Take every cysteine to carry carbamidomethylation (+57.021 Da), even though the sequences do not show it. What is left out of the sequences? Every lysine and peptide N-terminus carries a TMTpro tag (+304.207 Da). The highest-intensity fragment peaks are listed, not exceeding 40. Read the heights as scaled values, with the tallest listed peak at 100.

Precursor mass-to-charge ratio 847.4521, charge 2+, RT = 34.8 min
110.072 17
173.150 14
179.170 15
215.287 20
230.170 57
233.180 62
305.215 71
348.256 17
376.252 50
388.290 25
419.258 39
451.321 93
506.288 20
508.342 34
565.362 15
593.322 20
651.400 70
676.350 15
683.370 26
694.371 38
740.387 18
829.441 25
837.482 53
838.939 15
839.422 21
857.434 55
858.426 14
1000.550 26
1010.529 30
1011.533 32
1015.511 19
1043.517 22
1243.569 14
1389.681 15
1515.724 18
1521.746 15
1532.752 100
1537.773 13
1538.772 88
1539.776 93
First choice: NSSTYWE(me)GK
Estimated confidence: 90%
PTMs: methylation on E7; Calculated mass: 1692.8968 Da; Precursor error: -4.2 ppm; Share of listed intensity explained: 44%; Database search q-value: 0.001; Protein's organism: Homo sapiens; Precursor neutral mass: 1692.890 Da
Fragment ions: 305.215 [tag ion] | 419.258 [b1] | 451.321 [y1] | 506.288 [b2] | 508.342 [y2] | 593.322 [b3] | 651.400 [y3] | 694.371 [b4] | 829.441 [a5] | 837.482 [y4] | 838.939 [p-NH3^2] | 839.422 [b5-H2O] | 857.434 [b5] | 1000.550 [y5] | 1015.511 [a6] | 1043.517 [b6]

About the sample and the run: The sample derives from Homo sapiens. Conditions of this sample: material: cells; health: childhood B cell precursor acute lymphoblastic leukemia; extract: soluble protein after heat treatment; fraction: 57. The sample was digested using trypsin. For these measurements the instrument was Q Exactive HF and fragmentation was done by HCD.